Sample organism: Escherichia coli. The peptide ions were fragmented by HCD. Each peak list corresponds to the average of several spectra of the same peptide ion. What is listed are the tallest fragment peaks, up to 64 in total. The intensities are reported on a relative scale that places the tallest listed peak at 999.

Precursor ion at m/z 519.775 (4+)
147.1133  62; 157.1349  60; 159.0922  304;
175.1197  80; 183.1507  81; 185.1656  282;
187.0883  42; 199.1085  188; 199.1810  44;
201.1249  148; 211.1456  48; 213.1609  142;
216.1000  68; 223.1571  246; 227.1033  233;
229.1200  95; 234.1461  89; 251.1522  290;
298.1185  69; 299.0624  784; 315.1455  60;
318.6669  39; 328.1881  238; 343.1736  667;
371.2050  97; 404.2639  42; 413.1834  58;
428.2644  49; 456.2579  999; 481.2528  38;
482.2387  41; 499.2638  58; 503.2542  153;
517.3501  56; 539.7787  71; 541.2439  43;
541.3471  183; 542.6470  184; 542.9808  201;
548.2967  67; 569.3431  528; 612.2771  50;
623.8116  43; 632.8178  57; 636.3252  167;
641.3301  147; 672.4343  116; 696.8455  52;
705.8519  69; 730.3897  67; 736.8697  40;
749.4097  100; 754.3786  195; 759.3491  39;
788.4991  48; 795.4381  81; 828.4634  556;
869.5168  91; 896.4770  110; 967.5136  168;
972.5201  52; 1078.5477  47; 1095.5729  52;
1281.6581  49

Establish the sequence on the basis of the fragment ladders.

Given a precursor m/z of 519.775 and a charge of 4+, the neutral mass equals 2075.071 Da.

y ions in order from the C-terminus, measured from water plus a proton (19.018):
y1 147.1133: +128.0955 = K
y2 234.1461: +87.0328 = S
y3 371.2050: +137.0589 = H
y4 499.2638: +128.0588 = Q
y5 636.3252: +137.0614 = H
y6 749.4097: +113.0845 = L/I
y7 896.4770: +147.0673 = F
y8 967.5136: +71.0366 = A
y9 1095.5729: +128.0593 = Q
y10 1281.6581: +186.0852 = W
Interval from the last y ion to the full peptide (MH+): 794.42 = a gap of unknown composition

b series, N-terminal end first, starting from the mass of a proton (1.007):
b 343.1736: +342.1663 = tentatively R + W, order unknown
b 456.2579: +113.0843 = L/I
b 569.3431: +113.0852 = L/I
b 795.4381: +226.0950 = tentatively E + P, order unknown

So far the sequence reads [342.1663 Da]LL[226.0950 Da]WQAFLHQHSK, with masses in place of the unread parts. Mass does not tell L from I, so L stands for either.

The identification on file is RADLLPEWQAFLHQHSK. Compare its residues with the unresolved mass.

342.1663 = RAD (calculated 342.165)
226.0950 = PE (calculated 226.095)
The peptide's calculated mass is 2075.070 Da.

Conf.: 99%
Peaks accounted for:
y1: 147.1133
y2: 234.1461
y3: 371.2050
y4: 499.2638
y5: 636.3252
y5²⁺: 318.6669
y6: 749.4097
y7: 896.4770
y8: 967.5136
y9: 1095.5729
y10: 1281.6581
y10²⁺: 641.3301
y11²⁺: 705.8519
y12²⁺: 754.3786
y12³⁺: 503.2542
b3: 343.1736
b4: 456.2579
b5: 569.3431
b7: 795.4381
y4-H2O: 481.2528
y4-NH3: 482.2387
y9-NH3: 1078.5477
y9-NH3²⁺: 539.7787
y10-NH3²⁺: 632.8178
y11-H2O²⁺: 696.8455
a4: 428.2644
a5: 541.3471
int LP-CO: 183.1507
int PE-CO: 199.1085
int DL-CO: 201.1249
int LP: 211.1456
int LH-CO: 223.1571
int PE: 227.1033
int DL: 229.1200
int LH: 251.1522
int WQ: 315.1455
int PEW: 413.1834
int PEWQ: 541.2439
int PEWQA: 612.2771
int PEWQAF: 759.3491
imm W: 159.0922